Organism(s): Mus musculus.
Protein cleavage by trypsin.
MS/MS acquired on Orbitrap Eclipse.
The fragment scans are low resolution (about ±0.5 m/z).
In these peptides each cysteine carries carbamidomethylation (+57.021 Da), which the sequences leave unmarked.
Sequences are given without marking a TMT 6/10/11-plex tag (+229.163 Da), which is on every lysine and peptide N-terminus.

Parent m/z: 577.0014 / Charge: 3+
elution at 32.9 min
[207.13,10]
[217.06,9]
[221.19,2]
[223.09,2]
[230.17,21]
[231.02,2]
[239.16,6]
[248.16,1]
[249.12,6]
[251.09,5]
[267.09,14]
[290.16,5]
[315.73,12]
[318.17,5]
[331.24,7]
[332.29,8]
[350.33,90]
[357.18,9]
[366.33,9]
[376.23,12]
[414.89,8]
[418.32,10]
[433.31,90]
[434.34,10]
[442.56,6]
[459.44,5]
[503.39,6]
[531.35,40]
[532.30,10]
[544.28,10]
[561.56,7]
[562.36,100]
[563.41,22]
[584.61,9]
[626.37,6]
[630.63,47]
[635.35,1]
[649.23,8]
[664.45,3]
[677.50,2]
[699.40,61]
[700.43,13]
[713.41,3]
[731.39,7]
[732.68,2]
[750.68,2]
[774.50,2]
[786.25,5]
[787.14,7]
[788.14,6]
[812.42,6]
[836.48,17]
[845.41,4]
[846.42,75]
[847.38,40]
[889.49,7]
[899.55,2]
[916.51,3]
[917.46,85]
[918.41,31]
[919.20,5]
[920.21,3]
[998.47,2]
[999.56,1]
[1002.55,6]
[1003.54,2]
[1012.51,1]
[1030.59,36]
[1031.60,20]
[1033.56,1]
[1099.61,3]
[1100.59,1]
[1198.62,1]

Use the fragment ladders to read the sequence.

The precursor at m/z 577.0014, charge 3+, has a neutral mass of 1727.982 Da.

The y-ion series, read from the C-terminus, with a start of 19.018 (water plus a proton):
y1 376.23: +357.21 = K(+229.16)
y2 433.31: +57.08 = G
y3 562.36: +129.05 = E
y4 699.40: +137.04 = H
y5 812.42: +113.02 = L/I
y(n) 998.47: +186.05 = possibly W, or A + D, or E + G, or S + V
y(n) 1099.61: +101.14 = T
y(n) 1198.62: +99.01 = V
The whole peptide (MH+) lies 530.37 above the last y ion, matching possibly D + W, after taking off the terminal +229.16

Take a proton (1.007) as the start and read the b series from the N-terminus:
b1 331.24: +330.23 = T with the terminal +229.16
b2 418.32: +87.08 = S
b3 531.35: +113.03 = L/I
b5 731.39: +200.04 = possibly A + E, or L/I + S, or T + V
b6 846.42: +115.03 = D
b7 917.46: +71.04 = A
b8 1030.59: +113.13 = L/I

The matching peptide is TSLVTDAIHEGK; 1727.982 Da is its calculated mass. The ladders do not distinguish L from I.

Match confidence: 0.99
What each peak is: y2(2+) (217.06), b4(2+) (315.73), b1 (331.24), y4(2+) (350.33), b5(2+) (366.33), y1 (376.23), b6-18(2+) (414.89), b2 (418.32), y2 (433.31), y2 isotope (434.34), y6(2+) (442.56), b7(2+) (459.44), a3 (503.39), b3 (531.35), b3 isotope (532.30), y3-18 (544.28), y3 (562.36), y3 isotope (563.41), b9(2+) (584.61), b10(2+) (649.23), b11(2+) (677.50), y4 (699.40), y4 isotope (700.43), b5-18 (713.41), b5 (731.39), y5 (812.42), b6 (846.42), b6 isotope (847.38), b7-18 (899.55), b7 (917.46), b7 isotope (918.41), y7 (998.47), y7 isotope (999.56), b8 (1030.59), b8 isotope (1031.60), y8 (1099.61), y8 isotope (1100.59), y9 (1198.62)